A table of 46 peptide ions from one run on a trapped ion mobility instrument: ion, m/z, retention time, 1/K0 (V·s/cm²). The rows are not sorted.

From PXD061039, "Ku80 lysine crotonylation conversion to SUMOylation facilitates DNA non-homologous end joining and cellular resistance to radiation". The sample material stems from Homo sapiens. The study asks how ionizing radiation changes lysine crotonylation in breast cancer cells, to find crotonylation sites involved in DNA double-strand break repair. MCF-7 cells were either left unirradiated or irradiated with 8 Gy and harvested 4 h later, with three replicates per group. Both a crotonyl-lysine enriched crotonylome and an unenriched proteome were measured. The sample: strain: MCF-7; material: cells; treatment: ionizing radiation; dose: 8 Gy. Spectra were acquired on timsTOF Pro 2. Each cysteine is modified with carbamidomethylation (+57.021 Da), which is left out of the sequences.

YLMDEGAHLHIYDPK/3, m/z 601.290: 34.2 min, 1/K0 0.907
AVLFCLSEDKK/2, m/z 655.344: 26.6 min, 1/K0 0.994
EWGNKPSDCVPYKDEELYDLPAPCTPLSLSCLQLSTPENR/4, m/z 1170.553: 74.7 min, 1/K0 1.041
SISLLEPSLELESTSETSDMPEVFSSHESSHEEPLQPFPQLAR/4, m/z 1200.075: 78.6 min, 1/K0 1.224
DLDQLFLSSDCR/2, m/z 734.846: 58.2 min, 1/K0 1.018
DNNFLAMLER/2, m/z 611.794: 66.4 min, 1/K0 0.914
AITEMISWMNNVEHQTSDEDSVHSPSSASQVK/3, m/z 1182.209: 58.1 min, 1/K0 1.181
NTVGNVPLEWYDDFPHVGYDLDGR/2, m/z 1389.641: 76.8 min, 1/K0 1.350
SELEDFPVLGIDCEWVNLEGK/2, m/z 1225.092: 83.0 min, 1/K0 1.282
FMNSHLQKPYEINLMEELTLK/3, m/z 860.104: 62.1 min, 1/K0 1.017
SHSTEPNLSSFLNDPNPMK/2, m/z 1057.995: 48.5 min, 1/K0 1.182
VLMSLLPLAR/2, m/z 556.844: 65.3 min, 1/K0 0.890
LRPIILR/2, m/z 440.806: 18.0 min, 1/K0 0.853
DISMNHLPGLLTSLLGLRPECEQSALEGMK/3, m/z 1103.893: 84.4 min, 1/K0 1.153
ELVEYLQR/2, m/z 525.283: 28.9 min, 1/K0 0.864
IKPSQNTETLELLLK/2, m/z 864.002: 44.8 min, 1/K0 1.126
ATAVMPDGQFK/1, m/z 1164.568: 20.5 min, 1/K0 0.865
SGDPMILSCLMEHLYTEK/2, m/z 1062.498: 77.6 min, 1/K0 1.274
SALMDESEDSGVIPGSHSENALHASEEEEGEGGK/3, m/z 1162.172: 32.7 min, 1/K0 1.087
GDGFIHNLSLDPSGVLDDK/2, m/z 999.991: 60.6 min, 1/K0 1.181
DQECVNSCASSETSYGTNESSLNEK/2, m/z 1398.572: 19.9 min, 1/K0 1.287
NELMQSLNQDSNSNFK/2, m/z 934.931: 33.6 min, 1/K0 1.143
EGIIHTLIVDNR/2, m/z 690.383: 33.4 min, 1/K0 0.994
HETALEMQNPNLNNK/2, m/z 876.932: 14.9 min, 1/K0 1.074
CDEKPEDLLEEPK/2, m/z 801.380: 25.1 min, 1/K0 1.108
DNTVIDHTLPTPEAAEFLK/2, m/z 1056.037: 60.6 min, 1/K0 1.243
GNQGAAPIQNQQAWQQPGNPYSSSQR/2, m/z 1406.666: 29.5 min, 1/K0 1.300
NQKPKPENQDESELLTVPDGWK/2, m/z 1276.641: 36.6 min, 1/K0 1.276
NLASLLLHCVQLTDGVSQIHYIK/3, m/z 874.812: 75.3 min, 1/K0 1.123
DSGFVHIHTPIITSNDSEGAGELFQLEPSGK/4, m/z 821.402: 67.4 min, 1/K0 0.939
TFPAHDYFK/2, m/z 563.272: 18.9 min, 1/K0 0.917
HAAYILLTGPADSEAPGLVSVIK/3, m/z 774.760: 66.7 min, 1/K0 0.957
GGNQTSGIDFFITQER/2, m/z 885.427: 53.0 min, 1/K0 1.112
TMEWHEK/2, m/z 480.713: 3.3 min, 1/K0 0.822
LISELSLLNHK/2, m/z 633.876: 38.8 min, 1/K0 0.988
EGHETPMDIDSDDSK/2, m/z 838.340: 11.0 min, 1/K0 1.058
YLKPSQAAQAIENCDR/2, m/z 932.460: 23.7 min, 1/K0 1.109
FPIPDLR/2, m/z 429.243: 44.8 min, 1/K0 0.806
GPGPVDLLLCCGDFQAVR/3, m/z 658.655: 72.6 min, 1/K0 0.890
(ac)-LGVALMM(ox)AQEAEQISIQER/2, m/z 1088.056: 77.6 min, 1/K0 1.336
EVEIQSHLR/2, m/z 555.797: 9.6 min, 1/K0 0.898
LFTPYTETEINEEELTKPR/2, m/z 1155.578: 46.4 min, 1/K0 1.311
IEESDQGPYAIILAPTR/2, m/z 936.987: 55.9 min, 1/K0 1.135
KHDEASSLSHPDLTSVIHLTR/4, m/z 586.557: 35.1 min, 1/K0 0.904
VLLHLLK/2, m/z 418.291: 26.0 min, 1/K0 0.823
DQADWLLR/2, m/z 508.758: 42.7 min, 1/K0 0.855